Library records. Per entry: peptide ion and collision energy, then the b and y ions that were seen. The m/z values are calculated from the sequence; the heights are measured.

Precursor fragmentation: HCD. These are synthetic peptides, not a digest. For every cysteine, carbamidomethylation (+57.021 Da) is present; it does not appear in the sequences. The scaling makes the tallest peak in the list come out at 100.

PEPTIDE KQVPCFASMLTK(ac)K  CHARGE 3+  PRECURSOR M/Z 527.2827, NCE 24
147.113	10	y1
307.160	13	b5(2+)
317.218	12	y2
331.699	6	y5(2+)
356.229	27	b3
375.215	15	y6(2+)
380.694	15	b6(2+)
416.213	23	b7(2+)
418.266	45	y3
459.729	11	b8(2+)
531.350	67	y4
581.791	4	b10(2+)
612.809	39	y10(2+)
613.313	57	b5
662.391	36	y5
749.423	100	y6
760.381	47	b6
820.460	34	y7
831.418	26	b7
918.450	11	b8
967.528	6	y8
1049.491	10	b9

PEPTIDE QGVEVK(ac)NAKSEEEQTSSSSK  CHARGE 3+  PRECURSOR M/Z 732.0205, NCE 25
147.113	1	y1
186.087	8	b2
234.145	2	y2
285.156	15	b3
321.177	5	y3
408.209	4	y4
414.198	3	b4
495.241	8	y5
513.267	3	b5
596.289	16	y6
599.757	2	y11(2+)
663.805	14	y12(2+)
699.323	16	y13(2+)
724.347	13	y7
756.345	56	y14(2+)
841.397	100	y15(2+)
850.410	2	b15(2+)
853.390	15	y8
890.932	62	y16(2+)
955.453	71	y17(2+)
982.432	12	y9
1004.987	23	y18(2+)
1033.498	19	y19(2+)
1111.475	6	y10
1198.507	13	y11

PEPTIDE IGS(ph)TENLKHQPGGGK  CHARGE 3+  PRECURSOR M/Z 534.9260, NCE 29
147.113	5	y1
171.113	28	b2
204.134	5	y2
208.119	2	y5(2+)
261.156	5	y3
318.177	8	y4
338.111	10	b3
340.677	34	y7(2+)
404.725	8	y8(2+)
415.230	100	y5
461.267	3	y9(2+)
518.288	34	y10(2+)
543.289	16	y6
582.810	23	y11(2+)
594.774	13	b10(2+)
633.333	45	y12(2+)
680.347	48	y7
716.833	34	y13(2+)
745.343	80	y14(2+)
795.328	3	b7
808.442	14	y8
921.526	5	y9
1035.569	3	y10

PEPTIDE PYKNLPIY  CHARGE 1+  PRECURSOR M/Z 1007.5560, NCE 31
182.081	4	y1
261.123	33	b2
295.165	3	y2
389.218	38	b3
392.218	38	y3
503.261	84	b4
505.302	11	y4
616.345	100	b5
713.398	10	b6
747.440	9	y6
826.482	10	b7

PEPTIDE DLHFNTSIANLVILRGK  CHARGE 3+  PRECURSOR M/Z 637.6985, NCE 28
147.113	17	y1
204.134	6	y2
229.118	57	b2
343.240	11	y6(2+)
360.235	8	y3
366.177	28	b3
399.782	11	y7(2+)
408.188	8	b7(2+)
456.803	19	y8(2+)
464.730	11	b8(2+)
473.319	26	y4
492.322	19	y9(2+)
500.248	21	b9(2+)
513.246	6	b4
557.270	28	b10(2+)
586.404	89	y5
613.812	43	b11(2+)
627.289	4	b5
642.904	4	y12(2+)
663.346	8	b12(2+)
685.472	100	y6
699.925	15	y13(2+)
728.336	6	b6
773.459	45	y14(2+)
776.430	9	b14(2+)
798.556	17	y7
815.368	21	b7
841.989	19	y15(2+)
854.481	6	b15(2+)
882.991	4	b16(2+)
912.599	23	y8
928.452	15	b8
983.636	13	y9
999.489	19	b9
1113.532	28	b10
1226.616	8	b11

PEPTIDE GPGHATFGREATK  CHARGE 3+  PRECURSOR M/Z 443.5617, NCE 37
147.113	82	y1
155.081	88	b2
212.103	16	b3
248.160	24	y2
319.198	14	y3
349.162	35	b4
363.172	8	b8(2+)
404.719	20	y7(2+)
420.199	22	b5
441.222	14	b9(2+)
448.240	12	y4
455.243	31	y8(2+)
490.762	47	y9(2+)
505.744	20	b10(2+)
521.247	8	b6
541.262	25	b11(2+)
559.291	31	y10(2+)
587.802	39	y11(2+)
591.786	8	b12(2+)
661.363	51	y6
668.315	6	b7
808.431	63	y7
909.479	86	y8
980.516	100	y9
1010.480	8	b10

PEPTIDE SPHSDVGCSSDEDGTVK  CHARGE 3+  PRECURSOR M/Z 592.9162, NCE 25
147.113	10	y1
185.092	4	b2
246.181	6	y2
312.143	2	b6(2+)
322.151	4	b3
340.654	6	b7(2+)
347.229	2	y3
382.177	3	y7(2+)
404.250	14	y4
420.669	37	b8(2+)
425.693	17	y8(2+)
464.185	17	b9(2+)
469.209	25	y9(2+)
507.701	5	b10(2+)
519.277	20	y5
524.210	7	b5
549.224	26	y10(2+)
565.214	11	b11(2+)
577.735	3	y11(2+)
623.278	29	b6
629.736	2	b12(2+)
648.320	39	y6
680.300	49	b7
687.249	2	b13(2+)
715.760	1	b14(2+)
763.347	92	y7
766.284	2	b15(2+)
796.828	3	y15(2+)
840.331	37	b8
845.355	1	y16(2+)
850.379	91	y8
927.362	14	b9
937.411	100	y9
1097.442	4	y10
1129.422	1	b11
1154.463	2	y11

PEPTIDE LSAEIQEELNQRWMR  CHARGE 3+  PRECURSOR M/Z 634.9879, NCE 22
201.123	26	b2
401.203	17	b4
514.287	4	b5
566.788	4	y8(2+)
631.309	17	y9(2+)
695.338	52	y10(2+)
751.880	39	y11(2+)
816.402	39	y12(2+)
851.920	100	y13(2+)
895.436	83	y14(2+)
900.431	4	b8

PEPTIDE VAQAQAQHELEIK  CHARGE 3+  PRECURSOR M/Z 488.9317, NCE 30
147.113	59	y1
171.113	75	b2
260.197	69	y2
299.171	12	b3
384.716	6	y6(2+)
389.239	10	y3
484.264	19	y8(2+)
502.324	15	y4
548.293	16	y9(2+)
569.304	3	b6
583.812	95	y10(2+)
631.366	19	y5
647.841	34	y11(2+)
683.360	100	y12(2+)
768.425	41	y6
896.484	19	y7
967.521	44	y8
1095.579	15	y9
1166.616	19	y10

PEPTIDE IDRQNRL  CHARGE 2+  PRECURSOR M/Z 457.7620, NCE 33
132.102	4	y1
385.219	20	b3
392.215	6	b6(2+)
401.220	100	y6(2+)
513.278	7	b4
530.305	16	y4
627.321	5	b5

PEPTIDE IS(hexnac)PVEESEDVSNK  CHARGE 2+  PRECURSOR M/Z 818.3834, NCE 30
348.188	9	y3
404.203	3	b2
447.256	6	y4
562.283	8	y5
616.786	100	y11(2+)
778.358	15	y7
907.400	15	y8
1036.443	29	y9
1135.511	8	y10
1232.564	39	y11